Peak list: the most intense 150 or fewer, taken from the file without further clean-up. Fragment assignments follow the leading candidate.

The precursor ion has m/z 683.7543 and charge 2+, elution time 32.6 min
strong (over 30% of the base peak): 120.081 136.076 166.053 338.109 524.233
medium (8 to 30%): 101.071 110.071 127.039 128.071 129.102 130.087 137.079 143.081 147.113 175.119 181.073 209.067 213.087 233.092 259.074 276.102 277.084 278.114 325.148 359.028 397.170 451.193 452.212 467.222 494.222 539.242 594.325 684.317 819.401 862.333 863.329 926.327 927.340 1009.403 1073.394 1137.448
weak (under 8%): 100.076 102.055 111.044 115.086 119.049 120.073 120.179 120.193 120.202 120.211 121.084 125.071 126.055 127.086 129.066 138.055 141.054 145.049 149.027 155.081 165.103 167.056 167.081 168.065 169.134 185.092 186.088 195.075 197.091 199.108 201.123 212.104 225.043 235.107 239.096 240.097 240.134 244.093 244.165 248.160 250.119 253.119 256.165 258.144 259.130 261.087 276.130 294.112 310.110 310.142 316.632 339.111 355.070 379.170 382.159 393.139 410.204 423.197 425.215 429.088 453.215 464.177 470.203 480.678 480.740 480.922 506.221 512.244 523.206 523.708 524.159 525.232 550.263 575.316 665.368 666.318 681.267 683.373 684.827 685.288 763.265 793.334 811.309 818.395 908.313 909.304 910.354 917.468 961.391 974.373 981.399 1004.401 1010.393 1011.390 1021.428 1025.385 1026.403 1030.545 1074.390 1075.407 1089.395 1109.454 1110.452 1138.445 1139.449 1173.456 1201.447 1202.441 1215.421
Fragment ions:
y1+	166.053
y2+	294.112
y7+	974.373
y8+	1089.395
b2+	278.114
b3+	393.139
b6+	811.309
b7+	926.327
b8+	1073.394
b9+	1201.447
y1-CH4SO+	102.055
y2-H2O+	276.102
y2-NH3+	277.084
b2-NH3+	261.087
b7-CH4SO+	862.333
b7-H2O+	908.313
b7-NH3+	909.304
b8-CH4SO+	1009.403
a2+	250.119
a9+	1173.456
Q immonium	101.071
F immonium	120.081
Y immonium	136.076
Y immonium iso1	137.079
y1+ iso1	167.056
b7-CH4SO+ iso1	863.329
b8+ iso1	1074.390
b9+ iso1	1202.441
Best hit: YNDM(ox)RDDFQM(ox)
Estimated confidence: firm, 99%
Other candidates: nothing close
Modifications: oxidation on M4 and oxidation on M10
Chemical formula: C55H79N15O22S2
Organism: Drosophila melanogaster
Neutral mass: 1365.494 Da
Residues whose order the peaks leave open: Y1-N2, M4-D6

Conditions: The biological material was derived from Drosophila melanogaster. Digestion: trypsin. Mass spectrometer: Q Exactive. Fragmentation method: HCD.